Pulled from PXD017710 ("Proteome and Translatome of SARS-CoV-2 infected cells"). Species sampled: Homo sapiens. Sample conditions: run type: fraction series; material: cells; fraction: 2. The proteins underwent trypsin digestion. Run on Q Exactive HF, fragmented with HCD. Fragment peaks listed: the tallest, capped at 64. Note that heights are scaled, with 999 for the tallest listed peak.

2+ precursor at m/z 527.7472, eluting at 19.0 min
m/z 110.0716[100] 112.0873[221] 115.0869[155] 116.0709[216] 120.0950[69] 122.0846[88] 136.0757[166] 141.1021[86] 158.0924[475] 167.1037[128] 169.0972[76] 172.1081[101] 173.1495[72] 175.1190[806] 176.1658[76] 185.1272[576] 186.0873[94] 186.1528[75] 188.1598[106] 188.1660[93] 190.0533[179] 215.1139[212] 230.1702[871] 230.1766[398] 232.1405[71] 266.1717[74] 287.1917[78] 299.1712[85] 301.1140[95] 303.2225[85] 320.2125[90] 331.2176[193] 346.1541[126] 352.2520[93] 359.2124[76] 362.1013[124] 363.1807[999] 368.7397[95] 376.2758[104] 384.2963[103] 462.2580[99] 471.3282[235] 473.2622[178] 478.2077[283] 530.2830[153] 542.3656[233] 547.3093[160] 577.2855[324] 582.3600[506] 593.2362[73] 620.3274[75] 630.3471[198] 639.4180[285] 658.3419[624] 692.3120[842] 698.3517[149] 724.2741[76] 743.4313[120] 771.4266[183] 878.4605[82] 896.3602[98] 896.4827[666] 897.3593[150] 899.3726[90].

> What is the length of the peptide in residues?
Its length is 7 residues.

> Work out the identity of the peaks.
- y1+ +R, 175.1190
- y2+ +G, 232.1405
- y3+ +M, 363.1807
- y4+ +D, 478.2077
- y5+ +D, 593.2362
- y6+ +M, 724.2741
- b1+ +[TMT6plex]-T, 331.2176
- b2+ +M, 462.2580
- b3+ +D, 577.2855
- b4+ +D, 692.3120
- y1-NH3+, 158.0924
- y2-NH3+, 215.1139
- y3-NH3+, 346.1541
- a1+, 303.2225
- int(MDD), 362.1013
- imm R-NH3, 112.0873
- cleaved tag, 230.1702

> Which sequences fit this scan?
[TMT6plex]-TMDDMGR
Assignment confidence: confident, 99%

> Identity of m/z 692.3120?
m/z 692.3120 is labelled b4+, which refers to the first 4 residues (TMDD), charge 1+.

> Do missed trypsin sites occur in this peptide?
Missed sites: 0.